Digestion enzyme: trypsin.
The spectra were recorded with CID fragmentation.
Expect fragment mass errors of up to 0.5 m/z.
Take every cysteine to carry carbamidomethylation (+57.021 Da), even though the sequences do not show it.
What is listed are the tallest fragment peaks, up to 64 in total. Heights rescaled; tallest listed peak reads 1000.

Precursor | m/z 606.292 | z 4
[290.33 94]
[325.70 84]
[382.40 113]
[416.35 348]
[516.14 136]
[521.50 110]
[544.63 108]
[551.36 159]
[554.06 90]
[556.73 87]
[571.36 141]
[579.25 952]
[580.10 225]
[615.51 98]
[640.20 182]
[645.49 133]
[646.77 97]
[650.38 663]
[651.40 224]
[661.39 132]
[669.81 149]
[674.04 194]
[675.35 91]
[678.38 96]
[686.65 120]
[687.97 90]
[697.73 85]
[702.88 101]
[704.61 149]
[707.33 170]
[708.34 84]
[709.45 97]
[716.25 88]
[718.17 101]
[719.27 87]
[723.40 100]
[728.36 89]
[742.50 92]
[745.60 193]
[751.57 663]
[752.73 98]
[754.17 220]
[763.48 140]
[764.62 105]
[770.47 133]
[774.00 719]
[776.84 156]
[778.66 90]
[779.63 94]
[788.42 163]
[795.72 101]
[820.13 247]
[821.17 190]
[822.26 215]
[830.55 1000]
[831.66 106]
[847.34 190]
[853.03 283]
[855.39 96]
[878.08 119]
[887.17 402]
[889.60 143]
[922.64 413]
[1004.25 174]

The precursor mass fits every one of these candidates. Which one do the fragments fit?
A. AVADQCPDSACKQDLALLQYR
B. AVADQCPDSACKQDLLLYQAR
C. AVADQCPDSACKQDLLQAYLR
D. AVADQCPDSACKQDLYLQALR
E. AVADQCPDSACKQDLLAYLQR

Selected: E, AVADQCPDSACKQDLLAYLQR.

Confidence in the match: almost certain
Peak annotations:
  830.55 b15^2+
  579.25 y4
  774.00 b14^2+
  650.38 y5
  751.57 y19^3+
  922.64 b17^2+
  887.17 b16^2+
  416.35 y3
  580.10 y4 M+1
  651.40 y5 M+1
  1004.25 b18^2+
  704.61 y11^2+
  889.60 y15^2+
  763.48 y6
  716.25 b13^2+